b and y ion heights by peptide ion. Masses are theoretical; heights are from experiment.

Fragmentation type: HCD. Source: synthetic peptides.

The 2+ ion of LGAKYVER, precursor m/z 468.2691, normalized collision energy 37
peak 171.113 / 220 "b_2"
peak 175.119 / 250 "y_1"
peak 242.150 / 20 "b_3"
peak 304.162 / 70 "y_2"
peak 347.698 / 160 "y_5 2+"
peak 383.216 / 60 "y_6 2+"
peak 403.230 / 270 "y_3"
peak 411.727 / 240 "y_7 2+"
peak 533.308 / 20 "b_5"
peak 566.293 / 999 "y_4"
peak 694.388 / 270 "y_5"
peak 765.425 / 140 "y_6"
peak 822.447 / 340 "y_7"

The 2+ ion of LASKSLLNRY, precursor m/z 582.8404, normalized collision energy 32
peak 182.081 / 559 "y_1"
peak 185.128 / 270 "b_2"
peak 272.160 / 70 "b_3"
peak 338.182 / 40 "y_2"
peak 400.255 / 40 "b_4"
peak 447.264 / 210 "y_7 2+"
peak 452.225 / 120 "y_3"
peak 487.287 / 60 "b_5"
peak 490.780 / 440 "y_8 2+"
peak 492.303 / 160 "b_9 2+"
peak 526.298 / 350 "y_9 2+"
peak 565.309 / 559 "y_4"
peak 600.372 / 30 "b_6"
peak 678.393 / 290 "y_5"
peak 765.425 / 999 "y_6"
peak 893.520 / 130 "y_7"
peak 980.552 / 330 "y_8"
peak 1051.589 / 50 "y_9"

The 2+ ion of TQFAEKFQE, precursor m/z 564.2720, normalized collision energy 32
peak 148.060 / 150 "y_1"
peak 230.114 / 999 "b_2"
peak 377.182 / 110 "b_3"
peak 423.187 / 50 "y_3"
peak 551.282 / 210 "y_4"
peak 577.262 / 30 "b_5"
peak 680.325 / 210 "y_5"
peak 751.362 / 480 "y_6"
peak 852.425 / 160 "b_7"
peak 898.430 / 639 "y_7"
peak 980.484 / 40 "b_8"

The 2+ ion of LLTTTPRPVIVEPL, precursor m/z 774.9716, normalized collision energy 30
peak 132.102 / 130 "y_1"
peak 227.175 / 80 "b_2"
peak 229.155 / 999 "y_2"
peak 328.223 / 20 "b_3"
peak 358.197 / 20 "y_3"
peak 490.300 / 10 "b_9 2+"
peak 979.594 / 20 "b_9"
peak 1019.625 / 70 "y_9"
peak 1092.678 / 60 "b_10"
peak 1191.746 / 90 "b_11"
peak 1221.720 / 20 "y_11"
peak 1320.789 / 410 "b_12"
peak 1322.768 / 50 "y_12"

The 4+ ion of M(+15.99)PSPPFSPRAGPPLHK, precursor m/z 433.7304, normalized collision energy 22
peak 147.113 / 20 "y_1"
peak 245.095 / 110 "b_2"
peak 284.172 / 60 "y_2"
peak 324.863 / 40 "y_9 3+"
peak 332.127 / 40 "b_3"
peak 353.873 / 110 "y_10 3+"
peak 397.256 / 50 "y_3"
peak 402.896 / 30 "y_11 3+"
peak 429.180 / 180 "b_4"
peak 435.247 / 180 "y_12 3+"
peak 467.598 / 380 "y_13 3+"
peak 486.791 / 649 "y_9 2+"
peak 494.309 / 220 "y_4"
peak 496.609 / 40 "y_14 3+"
peak 526.233 / 150 "b_5"
peak 528.960 / 100 "y_15 3+"
peak 530.307 / 999 "y_10 2+"
peak 571.277 / 480 "b_11 2+"
peak 603.841 / 410 "y_11 2+"
peak 619.803 / 10 "b_12 2+"
peak 652.367 / 190 "y_12 2+"
peak 673.301 / 130 "b_6"
peak 700.893 / 40 "y_13 2+"

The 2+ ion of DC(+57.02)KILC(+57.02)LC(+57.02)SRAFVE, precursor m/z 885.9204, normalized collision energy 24
peak 148.060 / 76 "y_1"
peak 247.129 / 38 "y_2"
peak 276.065 / 202 "b_2"
peak 404.160 / 164 "b_3"
peak 465.234 / 25 "y_4"
peak 517.244 / 443 "b_4"
peak 621.336 / 38 "y_5"
peak 630.328 / 215 "b_5"
peak 653.807 / 76 "b_10 2+"
peak 689.325 / 139 "b_11 2+"
peak 708.367 / 76 "y_6"
peak 748.392 / 253 "y_12 2+"
peak 762.860 / 645 "b_12 2+"
peak 790.359 / 76 "b_6"
peak 812.394 / 999 "b_13 2+"
peak 828.407 / 708 "y_13 2+"
peak 868.398 / 303 "y_7"
peak 903.443 / 89 "b_7"
peak 981.482 / 152 "y_8"
peak 1141.513 / 354 "y_9"
peak 1254.597 / 405 "y_10"
peak 1367.681 / 126 "y_11"

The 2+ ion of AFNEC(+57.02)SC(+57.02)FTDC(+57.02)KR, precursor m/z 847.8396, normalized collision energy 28
peak 175.119 / 210 "y_1"
peak 219.113 / 200 "b_2"
peak 303.214 / 60 "y_2"
peak 333.156 / 210 "b_3"
peak 462.198 / 190 "b_4"
peak 463.245 / 400 "y_3"
peak 578.271 / 210 "y_4"
peak 617.244 / 250 "y_9 2+"
peak 622.229 / 110 "b_5"
peak 679.319 / 320 "y_5"
peak 681.765 / 240 "y_10 2+"
peak 709.261 / 40 "b_6"
peak 738.787 / 999 "y_11 2+"
peak 812.321 / 240 "y_12 2+"
peak 826.388 / 320 "y_6"
peak 869.292 / 20 "b_7"
peak 986.418 / 320 "y_7"
peak 1016.360 / 10 "b_8"
peak 1073.450 / 619 "y_8"
peak 1232.435 / 40 "b_10"
peak 1233.481 / 599 "y_9"
peak 1362.524 / 190 "y_10"
peak 1476.566 / 120 "y_11"

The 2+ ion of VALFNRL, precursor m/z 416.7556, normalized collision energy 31
peak 132.102 / 30 "y_1"
peak 171.113 / 330 "b_2"
peak 284.197 / 30 "b_3"
peak 288.203 / 30 "y_2"
peak 402.246 / 210 "y_3"
peak 549.314 / 999 "y_4"
peak 662.398 / 929 "y_5"
peak 733.436 / 689 "y_6"

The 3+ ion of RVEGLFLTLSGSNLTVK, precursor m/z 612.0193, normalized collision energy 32
peak 147.113 / 190 "y_1"
peak 246.181 / 50 "y_2"
peak 347.229 / 160 "y_3"
peak 351.700 / 40 "b_6 2+"
peak 385.219 / 30 "b_3"
peak 403.224 / 10 "y_8 2+"
peak 408.242 / 50 "b_7 2+"
peak 442.241 / 40 "b_4"
peak 458.766 / 180 "b_8 2+"
peak 459.766 / 20 "y_9 2+"
peak 460.313 / 40 "y_4"
peak 555.325 / 370 "b_5"
peak 558.824 / 30 "b_10 2+"
peak 574.356 / 50 "y_5"
peak 661.388 / 100 "y_6"
peak 696.909 / 30 "y_13 2+"
peak 702.393 / 799 "b_6"
peak 718.409 / 549 "y_7"
peak 744.414 / 20 "b_14 2+"
peak 794.938 / 10 "b_15 2+"
peak 805.441 / 999 "y_8"
peak 815.477 / 450 "b_7"
peak 916.525 / 350 "b_8"
peak 918.525 / 240 "y_9"
peak 1019.573 / 160 "y_10"
peak 1029.609 / 50 "b_9"
peak 1116.641 / 10 "b_10"

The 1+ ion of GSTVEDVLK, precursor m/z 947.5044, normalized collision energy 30
peak 147.113 / 360 "y_1"
peak 246.108 / 80 "b_3"
peak 260.197 / 519 "y_2"
peak 345.177 / 500 "b_4"
peak 359.265 / 729 "y_3"
peak 474.219 / 150 "b_5"
peak 474.292 / 769 "y_4"
peak 589.246 / 999 "b_6"
peak 603.335 / 569 "y_5"
peak 688.315 / 869 "b_7"
peak 801.399 / 220 "b_8"
peak 803.451 / 140 "y_7"

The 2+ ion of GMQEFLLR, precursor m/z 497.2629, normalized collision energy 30
peak 175.119 / 380 "y_1"
peak 189.069 / 260 "b_2"
peak 274.681 / 60 "y_4 2+"
peak 288.203 / 320 "y_2"
peak 317.128 / 80 "b_3"
peak 401.287 / 290 "y_3"
peak 403.232 / 50 "y_6 2+"
peak 446.170 / 30 "b_4"
peak 468.752 / 20 "y_7 2+"
peak 548.355 / 619 "y_4"
peak 677.398 / 839 "y_5"
peak 805.457 / 999 "y_6"

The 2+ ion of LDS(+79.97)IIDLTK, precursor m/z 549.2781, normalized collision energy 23
peak 147.113 / 330 "y_1"
peak 229.118 / 839 "b_2"
peak 248.160 / 310 "y_2"
peak 361.245 / 320 "y_3"
peak 476.271 / 629 "y_4"
peak 492.736 / 160 "y_8 2+"
peak 589.356 / 999 "y_5"
peak 622.285 / 150 "b_5"
peak 702.440 / 190 "y_6"
peak 737.312 / 140 "b_6"
peak 869.438 / 809 "y_7"
peak 984.465 / 649 "y_8"

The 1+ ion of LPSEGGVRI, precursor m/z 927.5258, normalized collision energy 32
peak 211.144 / 10 "b_2"
peak 288.203 / 10 "y_2"
peak 427.219 / 20 "b_4"
peak 501.314 / 250 "y_5"
peak 541.262 / 20 "b_6"
peak 630.357 / 20 "y_6"
peak 640.330 / 50 "b_7"
peak 717.389 / 30 "y_7"
peak 796.431 / 110 "b_8"
peak 814.442 / 999 "y_8"